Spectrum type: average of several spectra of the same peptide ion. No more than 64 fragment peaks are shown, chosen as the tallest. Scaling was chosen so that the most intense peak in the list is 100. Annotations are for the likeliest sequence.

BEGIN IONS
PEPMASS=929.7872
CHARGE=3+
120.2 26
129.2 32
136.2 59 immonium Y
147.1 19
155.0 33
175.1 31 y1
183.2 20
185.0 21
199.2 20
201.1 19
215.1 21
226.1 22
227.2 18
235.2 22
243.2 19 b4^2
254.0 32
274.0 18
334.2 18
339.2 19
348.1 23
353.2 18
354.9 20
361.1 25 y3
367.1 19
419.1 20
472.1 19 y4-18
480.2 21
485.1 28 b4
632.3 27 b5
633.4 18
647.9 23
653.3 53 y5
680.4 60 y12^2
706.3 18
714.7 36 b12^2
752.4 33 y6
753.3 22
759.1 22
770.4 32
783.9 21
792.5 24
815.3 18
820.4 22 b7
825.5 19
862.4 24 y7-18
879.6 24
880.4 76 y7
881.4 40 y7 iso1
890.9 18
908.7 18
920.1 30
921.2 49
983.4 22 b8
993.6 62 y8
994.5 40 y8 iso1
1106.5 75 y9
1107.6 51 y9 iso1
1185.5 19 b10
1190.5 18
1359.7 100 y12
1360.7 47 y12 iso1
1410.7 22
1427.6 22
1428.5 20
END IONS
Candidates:
1. KEQVFSTYSDNQ[Deamidated]PGVLIQVYEGER	tentative, 60%
2. KEQVFSTYSDN[Deamidated]QPGVLIQVYEGER	speculative, 35%
Protein: Heat shock 70 kDa protein (HSP70, P11143)
Protein's organism: Zea mays

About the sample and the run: Sample: Zea mays. Fragmentation technique: HCD. The fragment scans are low resolution (about ±0.5 m/z).